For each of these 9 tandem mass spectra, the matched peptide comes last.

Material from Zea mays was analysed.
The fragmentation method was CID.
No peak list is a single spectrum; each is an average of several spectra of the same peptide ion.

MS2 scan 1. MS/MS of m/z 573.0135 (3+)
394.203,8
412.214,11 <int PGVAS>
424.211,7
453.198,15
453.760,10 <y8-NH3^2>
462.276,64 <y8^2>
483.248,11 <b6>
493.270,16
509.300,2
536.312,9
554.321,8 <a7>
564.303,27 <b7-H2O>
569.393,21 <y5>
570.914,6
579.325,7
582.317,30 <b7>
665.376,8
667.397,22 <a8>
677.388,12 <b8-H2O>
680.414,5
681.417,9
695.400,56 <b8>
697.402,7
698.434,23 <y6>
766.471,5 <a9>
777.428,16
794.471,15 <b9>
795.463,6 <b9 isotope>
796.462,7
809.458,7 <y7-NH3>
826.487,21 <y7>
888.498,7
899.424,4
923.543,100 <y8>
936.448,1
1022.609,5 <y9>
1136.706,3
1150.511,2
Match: APGVASVLVPQEPVLLK, fairly confident, 90%

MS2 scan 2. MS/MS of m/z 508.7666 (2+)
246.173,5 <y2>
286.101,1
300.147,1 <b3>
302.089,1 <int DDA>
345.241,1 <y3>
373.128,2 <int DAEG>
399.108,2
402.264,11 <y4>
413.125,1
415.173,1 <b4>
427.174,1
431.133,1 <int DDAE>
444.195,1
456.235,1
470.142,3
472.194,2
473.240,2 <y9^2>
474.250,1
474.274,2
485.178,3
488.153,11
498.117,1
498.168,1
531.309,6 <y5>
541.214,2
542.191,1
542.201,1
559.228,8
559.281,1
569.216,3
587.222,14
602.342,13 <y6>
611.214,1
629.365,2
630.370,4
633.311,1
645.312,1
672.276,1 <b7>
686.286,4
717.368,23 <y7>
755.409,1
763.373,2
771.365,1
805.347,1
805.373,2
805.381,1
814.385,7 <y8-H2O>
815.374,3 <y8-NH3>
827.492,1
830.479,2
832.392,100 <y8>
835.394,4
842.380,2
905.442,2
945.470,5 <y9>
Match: AIDDAEGVVK, confident, 99%

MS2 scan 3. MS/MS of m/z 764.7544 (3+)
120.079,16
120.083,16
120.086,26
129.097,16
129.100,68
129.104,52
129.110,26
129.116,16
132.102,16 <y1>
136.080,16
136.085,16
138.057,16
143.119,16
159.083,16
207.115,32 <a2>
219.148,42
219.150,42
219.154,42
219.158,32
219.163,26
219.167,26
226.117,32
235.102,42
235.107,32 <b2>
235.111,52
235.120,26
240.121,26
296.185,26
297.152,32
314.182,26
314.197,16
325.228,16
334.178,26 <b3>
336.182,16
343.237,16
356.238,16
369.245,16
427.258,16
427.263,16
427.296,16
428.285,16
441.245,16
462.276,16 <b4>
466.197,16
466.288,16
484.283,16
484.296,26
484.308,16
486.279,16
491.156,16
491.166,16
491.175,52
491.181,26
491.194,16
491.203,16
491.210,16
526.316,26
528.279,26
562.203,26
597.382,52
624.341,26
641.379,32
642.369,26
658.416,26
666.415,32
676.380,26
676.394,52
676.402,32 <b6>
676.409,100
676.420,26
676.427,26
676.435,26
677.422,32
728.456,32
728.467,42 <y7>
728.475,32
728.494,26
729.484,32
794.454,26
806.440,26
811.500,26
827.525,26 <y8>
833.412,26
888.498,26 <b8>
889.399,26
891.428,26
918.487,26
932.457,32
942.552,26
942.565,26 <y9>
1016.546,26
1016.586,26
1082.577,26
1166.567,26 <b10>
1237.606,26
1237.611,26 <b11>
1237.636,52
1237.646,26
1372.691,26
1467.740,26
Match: AYVKLTPDYDALDVANKIGII, fairly confident, 90%

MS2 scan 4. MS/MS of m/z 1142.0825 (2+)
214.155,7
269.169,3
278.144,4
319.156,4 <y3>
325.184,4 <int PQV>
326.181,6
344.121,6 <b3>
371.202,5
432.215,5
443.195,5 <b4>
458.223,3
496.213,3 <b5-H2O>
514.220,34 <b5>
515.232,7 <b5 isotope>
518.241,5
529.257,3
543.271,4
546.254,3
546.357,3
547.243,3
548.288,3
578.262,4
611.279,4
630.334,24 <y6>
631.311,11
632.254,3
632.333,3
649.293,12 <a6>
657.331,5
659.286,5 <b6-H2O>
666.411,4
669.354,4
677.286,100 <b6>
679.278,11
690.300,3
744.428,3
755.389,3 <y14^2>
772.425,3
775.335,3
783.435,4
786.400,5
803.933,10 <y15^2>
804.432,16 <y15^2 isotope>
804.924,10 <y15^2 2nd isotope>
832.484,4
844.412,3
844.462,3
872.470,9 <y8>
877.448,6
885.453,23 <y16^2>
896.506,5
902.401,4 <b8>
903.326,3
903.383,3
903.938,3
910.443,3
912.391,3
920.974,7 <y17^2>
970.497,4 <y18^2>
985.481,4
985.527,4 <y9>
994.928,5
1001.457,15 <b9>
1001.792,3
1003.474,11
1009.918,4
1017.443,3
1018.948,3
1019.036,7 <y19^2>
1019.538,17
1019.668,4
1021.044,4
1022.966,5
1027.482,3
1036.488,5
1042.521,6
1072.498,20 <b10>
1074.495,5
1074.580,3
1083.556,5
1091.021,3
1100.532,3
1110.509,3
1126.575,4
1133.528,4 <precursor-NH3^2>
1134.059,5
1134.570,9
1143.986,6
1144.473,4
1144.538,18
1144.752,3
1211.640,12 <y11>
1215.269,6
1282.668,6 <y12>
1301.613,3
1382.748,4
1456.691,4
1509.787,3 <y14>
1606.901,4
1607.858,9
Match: DMPVAYPQVAPEIELPTLDGK, confident, 99%

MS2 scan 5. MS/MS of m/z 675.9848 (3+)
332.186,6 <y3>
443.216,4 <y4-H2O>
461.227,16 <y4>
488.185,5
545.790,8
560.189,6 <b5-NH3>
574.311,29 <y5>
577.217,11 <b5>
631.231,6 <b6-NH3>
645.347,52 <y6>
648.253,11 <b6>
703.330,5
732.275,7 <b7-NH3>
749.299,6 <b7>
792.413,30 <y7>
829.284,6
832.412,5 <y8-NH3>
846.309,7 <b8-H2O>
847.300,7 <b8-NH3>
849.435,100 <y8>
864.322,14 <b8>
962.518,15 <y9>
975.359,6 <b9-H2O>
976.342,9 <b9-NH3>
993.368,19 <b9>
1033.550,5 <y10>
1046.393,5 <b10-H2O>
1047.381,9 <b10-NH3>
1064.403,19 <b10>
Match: AFDNEATDEAIGFAIENAK, confident, 99%

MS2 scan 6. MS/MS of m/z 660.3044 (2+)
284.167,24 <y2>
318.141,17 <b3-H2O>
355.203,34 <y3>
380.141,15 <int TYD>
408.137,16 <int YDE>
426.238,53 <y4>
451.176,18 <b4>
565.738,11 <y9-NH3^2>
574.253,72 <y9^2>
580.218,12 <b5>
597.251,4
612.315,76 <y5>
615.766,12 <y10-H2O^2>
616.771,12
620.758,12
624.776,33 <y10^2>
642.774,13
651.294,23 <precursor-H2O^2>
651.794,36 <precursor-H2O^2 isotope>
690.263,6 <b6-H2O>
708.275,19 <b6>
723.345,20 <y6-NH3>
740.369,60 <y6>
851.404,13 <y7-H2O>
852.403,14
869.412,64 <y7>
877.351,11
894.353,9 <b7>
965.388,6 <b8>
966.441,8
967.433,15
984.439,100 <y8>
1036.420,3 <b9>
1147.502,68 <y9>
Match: ATYDEQWAAHK, confident, 99%

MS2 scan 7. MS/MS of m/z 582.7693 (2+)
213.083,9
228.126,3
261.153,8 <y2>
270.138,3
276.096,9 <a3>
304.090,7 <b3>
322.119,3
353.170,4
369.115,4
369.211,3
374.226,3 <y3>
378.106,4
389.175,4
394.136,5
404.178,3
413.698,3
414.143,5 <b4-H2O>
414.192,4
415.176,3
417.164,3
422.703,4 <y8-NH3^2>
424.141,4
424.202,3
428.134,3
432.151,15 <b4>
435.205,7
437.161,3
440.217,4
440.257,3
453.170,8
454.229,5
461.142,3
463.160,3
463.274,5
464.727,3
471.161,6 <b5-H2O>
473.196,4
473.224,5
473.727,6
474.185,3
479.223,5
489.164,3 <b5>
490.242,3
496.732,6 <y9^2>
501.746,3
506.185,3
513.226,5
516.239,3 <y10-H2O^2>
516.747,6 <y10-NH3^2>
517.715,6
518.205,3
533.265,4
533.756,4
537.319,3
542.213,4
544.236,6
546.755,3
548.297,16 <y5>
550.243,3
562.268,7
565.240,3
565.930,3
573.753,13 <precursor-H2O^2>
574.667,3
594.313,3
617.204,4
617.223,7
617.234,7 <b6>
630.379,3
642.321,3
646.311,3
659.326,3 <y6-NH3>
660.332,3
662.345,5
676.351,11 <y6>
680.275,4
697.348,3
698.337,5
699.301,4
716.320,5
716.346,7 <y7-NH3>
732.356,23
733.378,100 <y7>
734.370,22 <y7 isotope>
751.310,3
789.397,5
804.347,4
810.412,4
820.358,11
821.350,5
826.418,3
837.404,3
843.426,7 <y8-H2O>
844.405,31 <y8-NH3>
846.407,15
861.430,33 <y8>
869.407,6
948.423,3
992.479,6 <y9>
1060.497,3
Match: DGMQGQSSLNK, confident, 99%

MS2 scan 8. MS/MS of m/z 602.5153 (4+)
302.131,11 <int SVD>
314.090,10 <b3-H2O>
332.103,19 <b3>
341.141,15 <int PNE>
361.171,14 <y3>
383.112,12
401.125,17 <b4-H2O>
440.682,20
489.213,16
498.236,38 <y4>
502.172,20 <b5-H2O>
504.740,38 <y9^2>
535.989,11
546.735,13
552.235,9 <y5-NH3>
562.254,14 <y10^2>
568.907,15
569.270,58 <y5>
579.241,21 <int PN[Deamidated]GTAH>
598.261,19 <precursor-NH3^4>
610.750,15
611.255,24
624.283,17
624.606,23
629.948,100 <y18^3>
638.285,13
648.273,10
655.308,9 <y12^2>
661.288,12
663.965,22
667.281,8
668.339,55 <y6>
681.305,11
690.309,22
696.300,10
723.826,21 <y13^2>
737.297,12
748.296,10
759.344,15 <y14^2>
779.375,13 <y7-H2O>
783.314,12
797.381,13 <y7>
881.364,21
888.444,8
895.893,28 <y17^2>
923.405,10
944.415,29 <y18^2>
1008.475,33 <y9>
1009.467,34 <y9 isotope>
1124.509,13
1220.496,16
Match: DDTSTPN[Deamidated]GTAHSVDPNEVAHADR, confident, 99%

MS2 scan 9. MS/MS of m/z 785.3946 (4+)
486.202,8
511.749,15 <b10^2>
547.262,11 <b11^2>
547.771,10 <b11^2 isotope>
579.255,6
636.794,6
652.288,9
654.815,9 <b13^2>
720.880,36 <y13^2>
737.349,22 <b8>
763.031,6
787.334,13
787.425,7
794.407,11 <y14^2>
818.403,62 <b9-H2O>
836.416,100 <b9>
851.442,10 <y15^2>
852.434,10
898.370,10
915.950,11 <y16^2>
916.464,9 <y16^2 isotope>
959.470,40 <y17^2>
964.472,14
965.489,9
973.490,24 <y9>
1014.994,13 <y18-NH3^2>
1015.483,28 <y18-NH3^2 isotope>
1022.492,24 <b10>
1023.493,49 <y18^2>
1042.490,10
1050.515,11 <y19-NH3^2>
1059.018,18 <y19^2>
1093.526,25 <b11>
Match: AIVGHDGSVWAQSENFPELKPEEVAGMIK, fairly confident, 90%